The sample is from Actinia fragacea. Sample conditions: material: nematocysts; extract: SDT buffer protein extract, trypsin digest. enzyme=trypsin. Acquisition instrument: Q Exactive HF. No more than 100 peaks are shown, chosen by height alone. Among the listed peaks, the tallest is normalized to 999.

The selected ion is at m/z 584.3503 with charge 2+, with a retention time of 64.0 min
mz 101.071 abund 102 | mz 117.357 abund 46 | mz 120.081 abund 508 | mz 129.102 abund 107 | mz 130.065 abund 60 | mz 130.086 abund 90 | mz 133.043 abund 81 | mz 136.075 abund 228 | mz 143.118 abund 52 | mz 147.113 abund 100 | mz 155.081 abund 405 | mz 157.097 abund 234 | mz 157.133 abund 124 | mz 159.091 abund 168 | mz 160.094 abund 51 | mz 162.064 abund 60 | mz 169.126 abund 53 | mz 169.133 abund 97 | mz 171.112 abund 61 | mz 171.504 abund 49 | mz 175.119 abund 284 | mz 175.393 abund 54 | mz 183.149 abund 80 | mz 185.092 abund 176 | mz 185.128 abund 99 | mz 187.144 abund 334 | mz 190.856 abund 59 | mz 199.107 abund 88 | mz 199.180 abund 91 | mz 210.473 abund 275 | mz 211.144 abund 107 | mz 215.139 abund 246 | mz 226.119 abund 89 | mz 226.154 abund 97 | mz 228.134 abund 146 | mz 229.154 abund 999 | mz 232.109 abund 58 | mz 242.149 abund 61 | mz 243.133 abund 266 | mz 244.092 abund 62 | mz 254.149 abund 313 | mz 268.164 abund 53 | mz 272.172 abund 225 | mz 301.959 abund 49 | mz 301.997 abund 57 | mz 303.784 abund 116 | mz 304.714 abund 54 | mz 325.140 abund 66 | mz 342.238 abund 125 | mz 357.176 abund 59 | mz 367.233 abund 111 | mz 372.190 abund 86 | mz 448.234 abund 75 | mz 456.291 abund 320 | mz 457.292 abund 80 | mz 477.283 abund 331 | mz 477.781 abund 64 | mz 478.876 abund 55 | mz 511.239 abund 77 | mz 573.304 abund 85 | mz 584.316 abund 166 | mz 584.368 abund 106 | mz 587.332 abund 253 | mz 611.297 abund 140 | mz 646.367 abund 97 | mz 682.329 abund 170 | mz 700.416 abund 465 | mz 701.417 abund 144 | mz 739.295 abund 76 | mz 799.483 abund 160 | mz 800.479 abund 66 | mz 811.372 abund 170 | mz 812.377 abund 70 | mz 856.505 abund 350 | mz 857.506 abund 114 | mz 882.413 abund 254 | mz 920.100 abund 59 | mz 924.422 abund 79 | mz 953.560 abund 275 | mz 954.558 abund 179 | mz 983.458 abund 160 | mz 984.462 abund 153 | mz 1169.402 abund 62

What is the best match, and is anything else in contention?
1. TIPGVLMPLAR, probability 99%

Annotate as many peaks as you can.
175.119 -> y1; 187.144 -> a2; 215.139 -> b2; 254.149 -> int(PGV); 268.164 -> int(IPG); 367.233 -> int(IPGV); 456.291 -> y4; 457.292 -> y4 M+1; 477.283 -> y9²⁺; 477.781 -> y9²⁺ M+1; 587.332 -> y5; 700.416 -> y6; 701.417 -> y6 M+1; 799.483 -> y7; 800.479 -> y7 M+1; 856.505 -> y8; 857.506 -> y8 M+1; 953.560 -> y9; 954.558 -> y9 M+1

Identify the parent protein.
dihydroxy-acid dehydratase (LOC116304635, A0A6P8IVZ7, Actinia tenebrosa), residues 114 to 124.

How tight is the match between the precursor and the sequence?
The theoretical value, m/z 584.3496, yields a relative error of +1.3 ppm.

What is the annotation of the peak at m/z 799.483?
The ion y7 gives the peak at m/z 799.483; it corresponds to the last 7 residues (VLMPLAR), charge 1+.